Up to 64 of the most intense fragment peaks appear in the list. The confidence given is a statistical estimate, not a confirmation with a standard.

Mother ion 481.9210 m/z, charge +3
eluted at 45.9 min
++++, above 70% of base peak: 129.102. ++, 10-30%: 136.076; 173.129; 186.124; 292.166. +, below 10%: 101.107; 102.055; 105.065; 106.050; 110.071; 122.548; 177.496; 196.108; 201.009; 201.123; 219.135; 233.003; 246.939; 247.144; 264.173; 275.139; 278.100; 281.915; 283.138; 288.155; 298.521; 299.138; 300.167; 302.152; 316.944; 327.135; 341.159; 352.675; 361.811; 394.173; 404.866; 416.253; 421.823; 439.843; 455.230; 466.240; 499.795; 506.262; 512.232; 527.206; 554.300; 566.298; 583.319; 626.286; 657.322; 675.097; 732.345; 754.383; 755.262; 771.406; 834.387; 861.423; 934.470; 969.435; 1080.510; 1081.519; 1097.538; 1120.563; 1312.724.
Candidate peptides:
1. KYYKVDENGKIS (very high)
Modifications: none
Monoisotopic mass: 1442.7405 Da
Matched intensity: 26%
Bond coverage: 6 of 11
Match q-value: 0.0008
Protein: Ubiquitin-ribosomal protein eS31 fusion protein (RPS27A, P62979)
Position in protein: 104-115
Measured neutral mass: 1442.741 Da
Residues the ladder does not order: K1-Y2, V5-G9
Fragment annotation: 106.050 = y1; 219.135 = y2; 861.423 = y8; 292.166 = b2; 455.230 = b3; 583.319 = b4; 1097.538 = b9; 201.123 = y2-18; 275.139 = b2-17; 566.298 = b4-17; 1080.510 = b9-17; 101.107 = a1; 264.173 = a2; 300.167 = internal NGK; 506.262 = internal YKVD; 554.300 = internal YYKV; 102.055 = immonium E; 136.076 = immonium Y; 1081.519 = b9-17+i

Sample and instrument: Species: Homo sapiens. Conditions of this sample: material: peripheral blood mononuclear cells; clinical group: acute myeloid leukemia; extract: HLA-bound peptides (immunoprecipitation). No enzymatic digestion preceded the measurement of these peptides. Method used for fragmentation: HCD.